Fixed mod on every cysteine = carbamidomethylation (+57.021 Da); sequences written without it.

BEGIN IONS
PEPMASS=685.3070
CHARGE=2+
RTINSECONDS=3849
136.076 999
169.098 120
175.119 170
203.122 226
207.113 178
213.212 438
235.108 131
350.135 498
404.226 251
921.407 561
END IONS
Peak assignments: 136.076 [immonium Y], 175.119 [y1], 207.113 [a2], 235.108 [b2], 350.135 [b3], 404.226 [y4], 921.407 [y9]
Proposed sequence: YADVAEAMDAASR 90%
Theoretical neutral mass: 1368.5980 Da
Share of listed intensity explained: 78%
Backbone bonds with an ion: 5 of 12
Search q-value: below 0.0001

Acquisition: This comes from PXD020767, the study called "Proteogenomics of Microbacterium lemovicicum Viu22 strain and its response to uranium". Organism of origin: Microbacterium sp. LEw-1055. Recorded for this sample: strain: Viu22. Digestion enzyme: trypsin. The data come from Q Exactive HF.